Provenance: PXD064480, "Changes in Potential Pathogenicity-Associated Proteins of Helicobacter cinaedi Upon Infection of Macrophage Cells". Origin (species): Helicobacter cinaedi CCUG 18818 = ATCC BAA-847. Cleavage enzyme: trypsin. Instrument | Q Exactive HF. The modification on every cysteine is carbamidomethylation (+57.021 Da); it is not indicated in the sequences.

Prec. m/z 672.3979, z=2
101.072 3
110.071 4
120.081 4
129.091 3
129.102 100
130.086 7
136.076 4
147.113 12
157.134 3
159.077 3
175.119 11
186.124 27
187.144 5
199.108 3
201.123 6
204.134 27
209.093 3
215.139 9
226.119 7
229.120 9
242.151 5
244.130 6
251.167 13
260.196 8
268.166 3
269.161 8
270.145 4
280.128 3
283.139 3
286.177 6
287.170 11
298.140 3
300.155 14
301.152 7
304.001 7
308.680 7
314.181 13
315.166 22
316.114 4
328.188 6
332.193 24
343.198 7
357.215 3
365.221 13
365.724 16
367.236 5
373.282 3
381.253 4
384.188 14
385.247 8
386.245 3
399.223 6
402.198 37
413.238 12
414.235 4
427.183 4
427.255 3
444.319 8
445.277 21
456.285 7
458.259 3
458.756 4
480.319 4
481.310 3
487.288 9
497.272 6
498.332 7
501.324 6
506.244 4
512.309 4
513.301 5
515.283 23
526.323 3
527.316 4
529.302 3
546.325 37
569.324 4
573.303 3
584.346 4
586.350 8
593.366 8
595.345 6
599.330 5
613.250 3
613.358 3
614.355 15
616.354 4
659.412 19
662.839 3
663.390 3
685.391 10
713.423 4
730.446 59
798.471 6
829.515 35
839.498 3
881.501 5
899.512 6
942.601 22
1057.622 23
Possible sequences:
  TGKDLVAITLQGK	99%
Modifications: none
Calculated mass: 1342.7820 Da
Mass error: -0.6 ppm
Bond coverage: 11 of 12
Protein: YceI-like domain protein (HCBAA847_0086, A0AAI8QF86)
Residues: 139-151
Measured neutral mass: 1342.781 Da
Ion assignments: 147.113 y1 | 204.134 y2 | 332.193 y3 | 445.277 y4 | 546.325 y5 | 659.412 y6 | 730.446 y7 | 365.724 y7^2 | 829.515 y8 | 942.601 y9 | 1057.622 y10 | 593.366 y11^2 | 159.077 b2 | 287.170 b3 | 402.198 b4 | 515.283 b5 | 614.355 b6 | 685.391 b7 | 343.198 b7^2 | 798.471 b8 | 899.512 b9 | 129.102 y1-18 | 130.086 y1-17 | 186.124 y2-18 | 314.181 y3-18 | 315.166 y3-17 | 529.302 y5-17 | 713.423 y7-17 | 357.215 y7-17^2 | 613.358 y12-17^2 | 269.161 b3-18 | 270.145 b3-17 | 384.188 b4-18 | 497.272 b5-18 | 881.501 b9-18 | 487.288 a5 | 663.390 precursor-18^2 | 187.144 internal IT-28 | 201.123 internal DL-28 | 215.139 internal IT | 229.120 internal DL | 242.151 internal LQ | 244.130 internal KD | 268.166 internal AIT-18 | 286.177 internal AIT | 301.152 internal GKD | 328.188 internal DLV | 385.247 internal VAIT | 399.223 internal DLVA | 414.235 internal GKDL | 456.285 internal KDLV | 101.072 Imm-Q